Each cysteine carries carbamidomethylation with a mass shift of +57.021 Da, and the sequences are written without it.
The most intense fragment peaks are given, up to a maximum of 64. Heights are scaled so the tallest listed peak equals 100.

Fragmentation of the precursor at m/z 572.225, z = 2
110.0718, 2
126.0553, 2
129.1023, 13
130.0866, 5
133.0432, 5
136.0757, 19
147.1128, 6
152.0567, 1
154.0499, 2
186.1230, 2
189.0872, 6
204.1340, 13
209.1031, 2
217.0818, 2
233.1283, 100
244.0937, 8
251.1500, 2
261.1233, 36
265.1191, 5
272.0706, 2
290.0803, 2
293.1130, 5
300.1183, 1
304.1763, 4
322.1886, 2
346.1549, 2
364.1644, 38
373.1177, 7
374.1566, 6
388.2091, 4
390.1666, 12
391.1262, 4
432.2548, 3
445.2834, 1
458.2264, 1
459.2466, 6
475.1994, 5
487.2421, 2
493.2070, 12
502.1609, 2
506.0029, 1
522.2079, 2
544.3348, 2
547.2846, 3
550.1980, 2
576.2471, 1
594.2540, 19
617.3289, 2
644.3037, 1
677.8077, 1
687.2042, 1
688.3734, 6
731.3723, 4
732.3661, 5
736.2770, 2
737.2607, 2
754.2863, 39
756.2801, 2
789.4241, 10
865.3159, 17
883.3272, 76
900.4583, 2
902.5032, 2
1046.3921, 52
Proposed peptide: PYECTECGK
Estimated probability: 85%
Next best: PYECTQ[Deamidated]CGK (confidence 5%)
Modified residues: only the fixed ones
Chemical formula: C46H70N12O18S2
Theoretical neutral mass: 1142.4372 Da
Bond coverage: 8 of 8
Order not fixed by the main ion series: none
Peak assignments (best match):
a2	233.1283
y7	883.3272
y8	1046.3921
y6	754.2863
y3	364.1644
b2	261.1233
y5	594.2540
imm Y	136.0757
y7-H2O	865.3159
y2	204.1340
y1-H2O	129.1023
b3	390.1666
y4	493.2070
internal-ECT-H2O	373.1177
y1	147.1128
internal-YE-CO	265.1191
y4-H2O	475.1994
internal-YE	293.1130
imm C(cam)	133.0432
y1-NH3	130.0866
internal-ECT	391.1262
y3-H2O	346.1549
y6-NH3	737.2607
b4	550.1980
internal-EC	290.0803
y2-H2O	186.1230
internal-EC-H2O	272.0706
y6-H2O	736.2770
y5-H2O	576.2471

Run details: Sampled organism(s): Homo sapiens. Sample details: strain: HEK293T; material: cells; method: Q Exactive, data-dependent MS/MS. Protein cleavage by trypsin. How were the ions fragmented? By HCD.